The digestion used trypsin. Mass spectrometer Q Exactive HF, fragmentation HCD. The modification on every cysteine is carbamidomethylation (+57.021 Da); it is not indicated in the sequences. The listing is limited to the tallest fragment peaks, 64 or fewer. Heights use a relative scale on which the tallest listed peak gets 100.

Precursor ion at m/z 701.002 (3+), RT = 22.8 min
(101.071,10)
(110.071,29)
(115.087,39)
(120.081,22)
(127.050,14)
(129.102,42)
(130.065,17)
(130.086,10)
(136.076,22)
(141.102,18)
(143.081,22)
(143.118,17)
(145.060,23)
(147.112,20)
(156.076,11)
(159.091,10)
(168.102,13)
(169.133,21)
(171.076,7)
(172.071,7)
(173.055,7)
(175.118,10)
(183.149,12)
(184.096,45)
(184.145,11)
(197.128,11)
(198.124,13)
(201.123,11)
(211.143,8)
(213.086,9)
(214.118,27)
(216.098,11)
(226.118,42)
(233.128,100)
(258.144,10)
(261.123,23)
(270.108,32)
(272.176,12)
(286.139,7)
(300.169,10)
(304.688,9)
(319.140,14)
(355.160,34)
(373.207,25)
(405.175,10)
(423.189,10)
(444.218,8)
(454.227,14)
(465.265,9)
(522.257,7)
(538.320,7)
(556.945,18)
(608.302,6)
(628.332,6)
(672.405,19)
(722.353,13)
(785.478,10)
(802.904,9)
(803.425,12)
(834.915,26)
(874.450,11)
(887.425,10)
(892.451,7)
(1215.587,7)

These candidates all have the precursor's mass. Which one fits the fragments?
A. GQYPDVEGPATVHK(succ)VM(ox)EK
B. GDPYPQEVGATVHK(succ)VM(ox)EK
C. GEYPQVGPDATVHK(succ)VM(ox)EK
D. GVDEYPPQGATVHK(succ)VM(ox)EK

Final answer: B, GDPYPQEVGATVHK(succ)VM(ox)EK. Matched b and y ion counts: 6 for A, 11 for B, 5 for C and 7 for D.

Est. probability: 99%
Assigned peaks: y1-H2O at 129.10; int. PQE at 355.16; b3 at 270.11; imm H at 110.07; y14^2+ at 834.92; a2 at 145.06; imm Y at 136.08; y1 at 147.11; int. PQEV at 454.23; y12^2+ at 722.35; y1-NH3 at 130.09; y3 at 423.19; y6 at 887.43; imm Q at 101.07; y3-H2O at 405.18; y2-H2O at 258.14; y6^2+ at 444.22; y10 at 1215.59; b2 at 173.06; y4 at 522.26; int. EVG at 286.14; y10^2+ at 608.30